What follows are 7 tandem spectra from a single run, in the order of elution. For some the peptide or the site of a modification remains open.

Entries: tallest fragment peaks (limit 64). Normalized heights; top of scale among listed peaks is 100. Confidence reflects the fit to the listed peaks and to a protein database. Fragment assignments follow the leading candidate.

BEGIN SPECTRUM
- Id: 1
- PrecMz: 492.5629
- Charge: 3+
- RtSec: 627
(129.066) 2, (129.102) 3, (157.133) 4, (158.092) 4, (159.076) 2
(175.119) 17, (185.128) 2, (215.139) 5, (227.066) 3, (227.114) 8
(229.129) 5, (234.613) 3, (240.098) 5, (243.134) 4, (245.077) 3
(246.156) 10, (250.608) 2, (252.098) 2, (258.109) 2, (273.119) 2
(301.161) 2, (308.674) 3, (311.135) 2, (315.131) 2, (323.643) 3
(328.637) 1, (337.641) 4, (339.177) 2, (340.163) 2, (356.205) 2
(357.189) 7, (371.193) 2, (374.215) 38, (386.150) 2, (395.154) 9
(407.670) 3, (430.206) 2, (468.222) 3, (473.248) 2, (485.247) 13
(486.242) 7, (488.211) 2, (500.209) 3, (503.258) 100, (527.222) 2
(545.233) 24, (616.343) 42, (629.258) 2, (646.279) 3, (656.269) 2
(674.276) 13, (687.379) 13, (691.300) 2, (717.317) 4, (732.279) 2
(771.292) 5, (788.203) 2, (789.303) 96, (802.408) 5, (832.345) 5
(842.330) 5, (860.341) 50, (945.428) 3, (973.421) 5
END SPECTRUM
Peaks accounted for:
175.119	y1
246.156	y2
374.215	y3
503.258	y4
616.343	y5
308.674	y5^2+
687.379	y6
802.408	y7
301.161	b2
430.206	b3
545.233	b4
273.119	b4^2+
674.276	b5
337.641	b5^2+
789.303	b6
395.154	b6^2+
860.341	b7
973.421	b8
158.092	y1-17
229.129	y2-17
356.205	y3-18
357.189	y3-17
485.247	y4-18
527.222	b4-18
656.269	b5-18
328.637	b5-18^2+
771.292	b6-18
386.150	b6-18^2+
842.330	b7-18
646.279	a5
832.345	a7
945.428	a8
157.133	int AL-28
185.128	int AL
215.139	int LE-28
227.066	int ED-18
240.098	int EQ-18
243.134	int LE
245.077	int ED
258.109	int EQ
371.193	int LEQ
Best match: [Carbamidomethyl]-SREDEDALEQAR [75%]

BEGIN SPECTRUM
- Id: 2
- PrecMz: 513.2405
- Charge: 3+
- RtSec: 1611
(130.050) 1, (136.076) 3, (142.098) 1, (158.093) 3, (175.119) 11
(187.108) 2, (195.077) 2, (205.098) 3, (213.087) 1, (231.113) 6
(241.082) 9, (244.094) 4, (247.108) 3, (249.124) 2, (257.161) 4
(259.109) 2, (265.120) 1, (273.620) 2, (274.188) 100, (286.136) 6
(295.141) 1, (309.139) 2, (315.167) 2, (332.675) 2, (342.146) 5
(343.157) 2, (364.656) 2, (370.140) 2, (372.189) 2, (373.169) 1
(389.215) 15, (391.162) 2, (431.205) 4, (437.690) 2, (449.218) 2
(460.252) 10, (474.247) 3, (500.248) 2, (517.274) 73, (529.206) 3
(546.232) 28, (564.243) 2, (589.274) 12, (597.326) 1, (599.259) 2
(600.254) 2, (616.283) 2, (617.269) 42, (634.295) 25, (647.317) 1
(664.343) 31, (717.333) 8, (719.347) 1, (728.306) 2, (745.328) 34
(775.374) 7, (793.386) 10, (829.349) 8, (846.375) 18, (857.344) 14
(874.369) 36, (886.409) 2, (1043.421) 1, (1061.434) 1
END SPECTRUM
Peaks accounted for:
175.119	y1
274.188	y2
389.215	y3
460.252	y4
517.274	y5
664.343	y6
332.675	y6^2+
793.386	y7
449.218	b3
546.232	b4
273.620	b4^2+
617.269	b5
309.139	b5^2+
745.328	b6
373.169	b6^2+
874.369	b7
437.690	b7^2+
158.093	y1-17
257.161	y2-17
372.189	y3-17
500.248	y5-17
647.317	y6-17
775.374	y7-18
431.205	b3-18
529.206	b4-17
599.259	b5-18
728.306	b6-17
364.656	b6-17^2+
857.344	b7-17
1061.434	b9-17
265.120	a2
589.274	a5
717.333	a6
846.375	a7
205.098	int FG
244.094	int GAD
391.162	int FGAD
136.076	Imm-Y
Best match: EYRD[Dehydrated]AQEFGADVR [80%]; else E[Dehydrated]YRDAQEFGADVR [5%]
Same sequence; the site is what is uncertain.
Source protein: Bromodomain-containing protein 4 (BRD4, O60885)
Protein's organism: Homo sapiens

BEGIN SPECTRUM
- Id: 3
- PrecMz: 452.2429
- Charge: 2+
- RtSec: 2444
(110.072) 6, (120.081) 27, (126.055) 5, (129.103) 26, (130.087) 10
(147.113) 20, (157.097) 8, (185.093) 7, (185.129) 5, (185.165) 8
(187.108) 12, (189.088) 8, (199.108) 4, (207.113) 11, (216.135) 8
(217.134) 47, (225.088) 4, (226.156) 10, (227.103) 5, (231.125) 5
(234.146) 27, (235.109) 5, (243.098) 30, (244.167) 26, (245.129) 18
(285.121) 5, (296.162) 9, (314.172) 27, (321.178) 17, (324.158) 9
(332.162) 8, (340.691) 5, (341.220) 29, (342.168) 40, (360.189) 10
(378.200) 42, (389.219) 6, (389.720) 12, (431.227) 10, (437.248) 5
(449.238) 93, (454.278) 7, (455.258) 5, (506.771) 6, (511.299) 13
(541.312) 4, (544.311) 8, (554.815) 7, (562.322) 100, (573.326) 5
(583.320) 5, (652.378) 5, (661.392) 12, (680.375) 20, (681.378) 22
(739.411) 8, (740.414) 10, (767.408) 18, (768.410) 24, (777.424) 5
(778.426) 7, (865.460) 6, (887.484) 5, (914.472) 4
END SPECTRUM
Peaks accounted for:
147.113	y1
234.146	y2
321.178	y3
378.200	y4
449.238	y5
562.322	y6
661.392	y7
243.098	b2
342.168	b3
129.103	y1-18
130.087	y1-17
216.135	y2-18
360.189	y4-18
431.227	y5-18
544.311	y6-18
225.088	b2-18
324.158	b3-18
314.172	a3
185.129	int IA
341.220	int VIAG
Best match: [Formyl]-VDVIAGSSK [90%]
PTMs: formylation on the N-terminus
Formula: C38H66N10O15
Calculated mass: 902.4709 Da
Source protein: Bromodomain-containing protein 4 (BRD4, O60885)
Protein's organism: Homo sapiens
Order not shown by the fragments: V1-D2

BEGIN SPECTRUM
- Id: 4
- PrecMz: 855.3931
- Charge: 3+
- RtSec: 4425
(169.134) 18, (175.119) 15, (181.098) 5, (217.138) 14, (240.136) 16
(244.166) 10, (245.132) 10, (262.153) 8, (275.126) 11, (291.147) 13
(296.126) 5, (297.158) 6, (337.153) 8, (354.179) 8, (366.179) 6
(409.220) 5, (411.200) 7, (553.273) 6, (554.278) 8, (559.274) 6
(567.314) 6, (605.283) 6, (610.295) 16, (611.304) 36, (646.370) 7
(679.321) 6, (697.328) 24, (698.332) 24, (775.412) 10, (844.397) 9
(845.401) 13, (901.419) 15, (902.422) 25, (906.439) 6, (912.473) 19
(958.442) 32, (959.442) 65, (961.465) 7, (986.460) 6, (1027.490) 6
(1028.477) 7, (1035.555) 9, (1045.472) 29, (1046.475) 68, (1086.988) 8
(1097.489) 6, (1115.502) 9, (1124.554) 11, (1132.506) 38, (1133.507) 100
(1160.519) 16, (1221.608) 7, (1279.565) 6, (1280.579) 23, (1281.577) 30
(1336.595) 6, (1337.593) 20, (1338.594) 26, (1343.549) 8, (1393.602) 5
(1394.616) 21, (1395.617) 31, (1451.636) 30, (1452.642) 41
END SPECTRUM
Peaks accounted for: no ion series assigned
Best match: not identified

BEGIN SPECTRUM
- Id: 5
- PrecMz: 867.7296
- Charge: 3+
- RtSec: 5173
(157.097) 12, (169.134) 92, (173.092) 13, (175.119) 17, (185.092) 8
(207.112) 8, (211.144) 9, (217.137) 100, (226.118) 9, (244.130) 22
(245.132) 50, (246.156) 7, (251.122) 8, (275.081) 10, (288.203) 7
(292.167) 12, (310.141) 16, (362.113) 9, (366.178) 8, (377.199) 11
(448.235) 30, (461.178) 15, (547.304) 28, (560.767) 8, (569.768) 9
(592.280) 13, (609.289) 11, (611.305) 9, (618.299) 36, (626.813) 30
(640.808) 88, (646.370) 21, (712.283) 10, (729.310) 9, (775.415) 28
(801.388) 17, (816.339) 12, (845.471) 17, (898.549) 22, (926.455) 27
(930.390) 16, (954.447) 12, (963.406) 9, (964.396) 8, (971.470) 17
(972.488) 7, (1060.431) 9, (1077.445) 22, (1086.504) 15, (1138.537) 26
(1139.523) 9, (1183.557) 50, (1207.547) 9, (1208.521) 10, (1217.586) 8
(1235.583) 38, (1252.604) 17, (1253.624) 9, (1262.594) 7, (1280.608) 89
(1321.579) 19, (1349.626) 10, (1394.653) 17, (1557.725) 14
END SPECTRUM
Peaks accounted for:
175.119	y1
246.156	y2
971.470	y8
1086.504	y9
1183.557	y10
592.280	y10^2+
1280.608	y11
640.808	y11^2+
1394.653	y12
1557.725	y13
245.132	b2
1207.547	b9
1321.579	b10
954.447	y8-17
1262.594	y11-18
217.137	a2
310.141	int PPD
362.113	int SNC[Carbamidomethyl]
Best match: LMFSNC[Carbamidomethyl]YKYNPPDH[Carbamidomethyl]DVVAM[Oxidation]AR [15%]; else LMFSNC[Carbamidomethyl]YKYNPPDHD[Carbamidomethyl]VVAM[Oxidation]AR [15%]; else LMFSNC[Carbamidomethyl]YKYNPP[Oxidation]DH[Carbamidomethyl]DVVAMAR [10%]
Same sequence; the site is what is uncertain.

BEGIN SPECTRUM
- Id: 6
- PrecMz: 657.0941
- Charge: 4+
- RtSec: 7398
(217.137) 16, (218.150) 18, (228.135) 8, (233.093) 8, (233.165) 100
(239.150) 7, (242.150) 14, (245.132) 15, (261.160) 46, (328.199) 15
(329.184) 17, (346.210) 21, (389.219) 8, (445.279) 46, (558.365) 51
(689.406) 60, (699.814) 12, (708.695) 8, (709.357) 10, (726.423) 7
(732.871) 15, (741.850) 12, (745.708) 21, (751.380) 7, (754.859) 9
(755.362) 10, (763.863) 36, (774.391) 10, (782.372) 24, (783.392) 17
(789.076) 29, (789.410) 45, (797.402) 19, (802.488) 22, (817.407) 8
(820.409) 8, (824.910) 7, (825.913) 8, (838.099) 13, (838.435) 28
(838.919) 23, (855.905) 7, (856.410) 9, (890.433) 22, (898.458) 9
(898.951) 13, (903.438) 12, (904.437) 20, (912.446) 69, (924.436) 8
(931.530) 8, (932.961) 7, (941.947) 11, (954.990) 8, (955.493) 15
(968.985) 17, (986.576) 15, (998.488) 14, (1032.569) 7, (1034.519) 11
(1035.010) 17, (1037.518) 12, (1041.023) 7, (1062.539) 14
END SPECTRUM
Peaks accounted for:
218.150	y2
346.210	y3
445.279	y4
558.365	y5
689.406	y6
802.488	y7
931.530	y8
1032.569	y9
763.863	y13^2+
820.409	y14^2+
941.947	y16^2+
998.488	y17^2+
1062.539	y18^2+
708.695	y18^3+
751.380	y19^3+
789.076	y20^3+
838.099	y21^3+
261.160	b2
986.576	b8
732.871	b12^2+
797.402	b13^2+
912.446	b15^2+
968.985	b16^2+
1034.519	b17^2+
328.199	y3-18
329.184	y3-17
754.859	y13-18^2+
838.919	b14-18^2+
903.438	b15-18^2+
233.165	a2
217.137	int IM-28
228.135	int IN
242.150	int LQ
245.132	int IM
389.219	int FLQ
755.362	y13-18^2+ 13C
789.410	y20^3+ 13C
838.435	y21^3+ 13C
Best match: LFLQKINELPTEETEIMIVQAK with a calcium ion in place of two protons (+37.947 Da) (unlocalised) [90%]
Source protein: Bromodomain-containing protein 4 (BRD4, O60885)
Protein's organism: Homo sapiens

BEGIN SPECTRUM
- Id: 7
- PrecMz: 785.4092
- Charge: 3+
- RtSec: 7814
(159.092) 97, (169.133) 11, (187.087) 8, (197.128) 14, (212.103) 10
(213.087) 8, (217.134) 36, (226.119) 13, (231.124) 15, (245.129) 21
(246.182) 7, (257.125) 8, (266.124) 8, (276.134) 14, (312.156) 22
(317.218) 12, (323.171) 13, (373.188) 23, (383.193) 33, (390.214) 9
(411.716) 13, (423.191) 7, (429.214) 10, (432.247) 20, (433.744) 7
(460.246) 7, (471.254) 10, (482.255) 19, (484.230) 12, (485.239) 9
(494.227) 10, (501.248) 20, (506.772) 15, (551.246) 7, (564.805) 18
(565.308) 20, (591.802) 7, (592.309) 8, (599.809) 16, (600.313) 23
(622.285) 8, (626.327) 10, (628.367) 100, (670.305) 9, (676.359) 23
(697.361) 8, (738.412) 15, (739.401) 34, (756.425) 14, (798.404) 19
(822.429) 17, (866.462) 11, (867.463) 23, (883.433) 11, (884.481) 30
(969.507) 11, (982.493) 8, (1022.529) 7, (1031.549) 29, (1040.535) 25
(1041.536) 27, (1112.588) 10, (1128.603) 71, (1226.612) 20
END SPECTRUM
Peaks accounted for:
246.182	y2
317.218	y3
432.247	y4
628.367	y6
756.425	y7
884.481	y8
1031.549	y9
1128.603	y10
564.805	y10^2+
429.214	b3
822.429	b6
411.716	b6^2+
969.507	b7
1040.535	b8
1226.612	b9
738.412	y7-18
739.401	y7-17
866.462	y8-18
867.463	y8-17
433.744	y8-18^2+
676.359	b5-18
1022.529	b8-18
169.133	int PV-28
197.128	int PV
217.134	int PF-28
226.119	int QP
245.129	int PF
257.125	int QQ
266.124	int HQ
276.134	int QF
312.156	int PVD
373.188	int PFQ
383.193	int PVDA
484.230	int HQFA
501.248	int PFQQ
159.092	Imm-W
565.308	y10^2+ 13C
1041.536	b8 13C
Best match: [Formyl]-TLWKHQFAWPFQQPVDAVK [60%]; else TLWK[Formyl]HQFAWPFQQPVDAVK [20%]; else T[Formyl]LWKHQFAWPFQQPVDAVK [10%]
Same sequence; the site is what is uncertain.
Source protein: Bromodomain-containing protein 4 (BRD4, O60885)
Protein's organism: Homo sapiens

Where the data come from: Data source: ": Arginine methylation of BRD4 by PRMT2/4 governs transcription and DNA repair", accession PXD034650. In terms of species, the sample is from Homo sapiens. Myc-BRD4 immunoprecipitated from transfected HEK293T, SDS-PAGE band excised, in-gel trypsin digestion; nanoLC C18 (50 cm) 180 min gradient on Orbitrap Fusion Lumos, DDA with alternating HCD/ETD. Sample details: strain: HEK293T; material: Myc-BRD4 immunoprecipitate gel band; genotype: overexpression of Myc-BRD4. Proteolytic enzyme: trypsin. MS instrument: Orbitrap Fusion Lumos | fragmentation: HCD.